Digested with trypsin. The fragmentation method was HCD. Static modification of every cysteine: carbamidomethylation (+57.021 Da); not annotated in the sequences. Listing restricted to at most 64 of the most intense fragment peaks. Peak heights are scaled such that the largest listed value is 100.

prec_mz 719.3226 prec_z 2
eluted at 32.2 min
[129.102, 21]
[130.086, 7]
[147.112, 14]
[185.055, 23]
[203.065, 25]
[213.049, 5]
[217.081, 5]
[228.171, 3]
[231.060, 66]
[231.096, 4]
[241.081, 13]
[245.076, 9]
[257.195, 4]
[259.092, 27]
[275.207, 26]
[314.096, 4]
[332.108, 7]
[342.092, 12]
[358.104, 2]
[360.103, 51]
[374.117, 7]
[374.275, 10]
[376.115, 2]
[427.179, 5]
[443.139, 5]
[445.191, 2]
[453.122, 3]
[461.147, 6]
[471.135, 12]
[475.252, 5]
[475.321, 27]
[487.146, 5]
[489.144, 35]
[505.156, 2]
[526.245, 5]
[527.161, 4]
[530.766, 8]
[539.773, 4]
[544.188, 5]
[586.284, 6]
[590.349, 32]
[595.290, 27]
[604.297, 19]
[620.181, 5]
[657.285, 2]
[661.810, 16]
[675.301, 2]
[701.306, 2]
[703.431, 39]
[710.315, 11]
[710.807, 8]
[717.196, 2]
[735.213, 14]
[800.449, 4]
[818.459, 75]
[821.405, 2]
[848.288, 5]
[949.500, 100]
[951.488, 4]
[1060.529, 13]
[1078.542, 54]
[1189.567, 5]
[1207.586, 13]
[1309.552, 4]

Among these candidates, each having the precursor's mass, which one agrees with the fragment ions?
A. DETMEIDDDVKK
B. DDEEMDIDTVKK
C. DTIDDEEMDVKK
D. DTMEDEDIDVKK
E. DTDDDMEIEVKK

B

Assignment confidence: 0.99
Fragment annotation: 949.500 (y8), 818.459 (y7), 231.060 (b2), 1078.542 (y9), 360.103 (b3), 703.431 (y6), 489.144 (b4), 590.349 (y5), 595.290 (y10-H2O 2+), 475.321 (y4), 259.092 (internal EE), 275.207 (y2), 203.065 (a2), 129.102 (y1-H2O), 604.297 (y10 2+), 661.810 (y11 2+), 147.112 (y1), 735.213 (b6), 241.081 (internal EE-H2O), 1060.529 (y9-H2O), 1207.586 (y10), 471.135 (b4-H2O), 342.092 (b3-H2O), 710.315 (precursor-H2O 2+), 374.275 (y3), 245.076 (internal DE), 530.766 (y9-H2O 2+), 710.807 (precursor-NH3 2+), 130.086 (y1-NH3), 332.108 (a3), 374.117 (internal DEE), 461.147 (a4), 475.252 (y8 2+), 848.288 (b7), 620.181 (b5), 213.049 (b2-H2O), 217.081 (internal DT), 1189.567 (y10-H2O), 539.773 (y9 2+), 257.195 (y2-H2O), 800.449 (y7-H2O), 231.096 (internal EE-CO), 228.171 (internal VK), 358.104 (internal EMD-H2O), 376.115 (internal EMD), 445.191 (internal DIDT), 505.156 (internal DEEM), 717.196 (b6-H2O)